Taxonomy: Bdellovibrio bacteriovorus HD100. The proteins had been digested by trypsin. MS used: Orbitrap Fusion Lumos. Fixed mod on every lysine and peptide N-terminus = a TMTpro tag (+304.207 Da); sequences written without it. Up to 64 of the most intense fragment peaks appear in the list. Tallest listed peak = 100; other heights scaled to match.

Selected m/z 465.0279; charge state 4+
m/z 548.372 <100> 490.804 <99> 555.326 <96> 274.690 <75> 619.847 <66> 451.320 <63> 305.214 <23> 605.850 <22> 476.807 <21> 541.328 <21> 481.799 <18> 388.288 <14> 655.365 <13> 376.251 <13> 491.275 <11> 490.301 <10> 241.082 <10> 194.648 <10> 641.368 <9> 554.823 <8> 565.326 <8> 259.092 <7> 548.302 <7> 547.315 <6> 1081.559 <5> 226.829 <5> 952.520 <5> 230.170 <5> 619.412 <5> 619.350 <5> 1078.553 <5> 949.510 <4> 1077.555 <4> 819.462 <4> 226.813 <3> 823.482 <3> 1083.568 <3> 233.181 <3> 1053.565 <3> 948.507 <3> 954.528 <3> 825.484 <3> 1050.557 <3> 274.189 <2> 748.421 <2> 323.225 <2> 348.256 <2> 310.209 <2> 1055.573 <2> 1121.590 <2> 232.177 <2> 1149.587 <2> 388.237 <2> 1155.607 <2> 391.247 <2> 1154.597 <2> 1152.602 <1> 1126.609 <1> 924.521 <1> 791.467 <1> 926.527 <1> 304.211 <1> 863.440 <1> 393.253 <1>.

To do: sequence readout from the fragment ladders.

The neutral mass is 1856.082 Da for the 4+ precursor at m/z 465.0279.

y ladder, read from the C-terminal end, beginning with water plus a proton (19.018):
y1 451.320: +432.302 = K(+304.21)
y2 548.372: +97.052 = P
y3 619.412: +71.040 = A
Remaining mass between the last y ion and MH+: 1237.68 = residues left unassigned

Reading from the N-terminal end, the b series starts at a proton (1.007):
b1 376.251: +375.244 = A with the terminal +304.21
b2 491.275: +115.024 = D
b3 548.302: +57.027 = G

Joining the ladders at b 548.302 and y 619.412: 690.38 = residues left unassigned

Together the steps give ADG[690.38]APK, with each open stretch written as its mass.

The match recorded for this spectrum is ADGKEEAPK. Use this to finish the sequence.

Gap 690.38 -> K[TMTpro]EE (690.387)
Total: 1856.083 Da calculated, 1856.082 Da from the precursor.

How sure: almost certain, 99%
Annotation: internal EE-H2O 241.082, internal EE 259.092, y2++ 274.690, tag ion 305.214, y3++ 310.209, a1 348.256, b1 376.251, y1 451.320, b4-H2O++ 481.799, b4++ 490.804, b2 491.275, b3 548.302, y2 548.372, b5++ 555.326, y3 619.412, b6++ 619.847, b7++ 655.365, internal GKEE 748.421